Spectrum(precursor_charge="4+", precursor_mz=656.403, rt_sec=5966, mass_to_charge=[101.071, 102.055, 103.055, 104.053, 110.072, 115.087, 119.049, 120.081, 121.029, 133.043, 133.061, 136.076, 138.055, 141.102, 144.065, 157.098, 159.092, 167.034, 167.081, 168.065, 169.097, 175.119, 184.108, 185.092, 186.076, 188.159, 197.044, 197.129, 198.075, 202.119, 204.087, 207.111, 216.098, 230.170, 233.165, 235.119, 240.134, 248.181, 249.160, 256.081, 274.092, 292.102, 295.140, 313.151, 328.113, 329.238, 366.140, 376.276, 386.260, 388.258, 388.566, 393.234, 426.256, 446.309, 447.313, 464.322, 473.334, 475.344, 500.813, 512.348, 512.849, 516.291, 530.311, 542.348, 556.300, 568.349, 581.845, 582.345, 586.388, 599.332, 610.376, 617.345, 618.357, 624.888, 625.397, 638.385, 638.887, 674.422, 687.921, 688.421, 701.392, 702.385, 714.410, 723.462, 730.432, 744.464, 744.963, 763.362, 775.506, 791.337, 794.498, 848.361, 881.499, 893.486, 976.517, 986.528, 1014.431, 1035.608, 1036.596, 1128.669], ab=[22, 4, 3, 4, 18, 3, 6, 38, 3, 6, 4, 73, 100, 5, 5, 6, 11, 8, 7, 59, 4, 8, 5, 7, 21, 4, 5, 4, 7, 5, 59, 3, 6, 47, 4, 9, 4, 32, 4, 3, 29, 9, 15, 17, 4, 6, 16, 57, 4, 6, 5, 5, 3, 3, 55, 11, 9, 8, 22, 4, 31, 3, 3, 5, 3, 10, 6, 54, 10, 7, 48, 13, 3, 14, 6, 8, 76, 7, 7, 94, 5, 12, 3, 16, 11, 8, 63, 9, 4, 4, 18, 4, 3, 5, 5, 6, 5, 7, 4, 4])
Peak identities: y1 +K[+229.1629] 376.276, y2 +A 447.313, y3 +Y 610.376, y4 +L 723.462, y7 +PSQ 1035.608, b3 +[+229.1629]-TSK[+229.1629] 775.506, b3++ 388.258, b5++ +PQ 500.813, b6++ +Y 582.345, b7++ +L 638.887, b8++ +V 688.421, b9++ +L 744.963, b10++ +V 794.498, internal PSQ-H2O 295.140, internal PSQ 313.151, internal SK[+229.1629]P 542.348, imm. Q 101.071, imm. Y 136.076, intact tag 230.170
Call: [+229.1629]-TSK[+229.1629]PQYLVLVPSQLYAK[+229.1629] (prob. 0.99)
Chemical formula: C115[13C]12H207N24[15N]3O31; Calculated monoisotopic mass: 2621.5765 Da; Explained intensity: 46%; Observed mass: 2621.583 Da; Peptide ends: one end was not made by the enzyme; Order not shown by the fragments: T1-K3, P4-Q5, P11-Q13

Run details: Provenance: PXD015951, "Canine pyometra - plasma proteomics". The material is from Canis lupus familiaris. Conditions of this sample: material: blood plasma. The digesting enzyme was trypsin. The mass spectrometer was Q Exactive Plus.